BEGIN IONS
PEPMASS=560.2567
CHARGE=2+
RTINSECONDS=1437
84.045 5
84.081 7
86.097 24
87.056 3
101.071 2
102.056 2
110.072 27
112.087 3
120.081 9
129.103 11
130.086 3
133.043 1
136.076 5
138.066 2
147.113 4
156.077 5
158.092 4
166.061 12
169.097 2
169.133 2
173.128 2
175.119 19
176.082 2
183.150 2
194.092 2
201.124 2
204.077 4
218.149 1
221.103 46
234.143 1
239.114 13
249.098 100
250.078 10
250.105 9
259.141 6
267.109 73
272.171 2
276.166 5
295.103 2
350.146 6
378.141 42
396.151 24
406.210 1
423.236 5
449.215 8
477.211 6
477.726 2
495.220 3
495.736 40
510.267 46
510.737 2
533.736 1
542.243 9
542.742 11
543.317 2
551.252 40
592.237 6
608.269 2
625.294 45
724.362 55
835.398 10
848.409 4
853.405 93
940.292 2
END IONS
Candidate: EHEVDSFTR
Confidence: confident, 99%
Competing matches: none
Bonds covered: 8 of 8; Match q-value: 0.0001; Neutral mass: 1118.499 Da; Order not fixed by the main ion series: none
Matched peaks:
84.045,immonium E-H2O
102.056,a1
110.072,immonium H
112.087,immonium R-NH3
120.081,immonium F
158.092,y1-NH3
175.119,y1
239.114,a2
249.098,b2-H2O
259.141,y2-NH3
267.109,b2
276.166,y2
378.141,b3-H2O
396.151,b3
406.210,y3-NH3
423.236,y3
477.211,b4-H2O
495.220,b4
495.736,y8^2+
510.267,y4
551.252,p-H2O^2+
592.237,b5-H2O
608.269,y5-NH3
625.294,y5
724.362,y6
835.398,y7-H2O
853.405,y7

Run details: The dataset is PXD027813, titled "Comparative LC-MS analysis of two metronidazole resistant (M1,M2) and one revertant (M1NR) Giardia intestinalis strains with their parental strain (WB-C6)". Organism of origin: Giardia lamblia ATCC 50803. Experimental condition: material: trophozoite cells; medium: TYI-S-33; strain: WB-C6; genotype: parental, metronidazole sensitive. Digested with trypsin. For these measurements the instrument was Q Exactive Plus and fragmentation was done by HCD.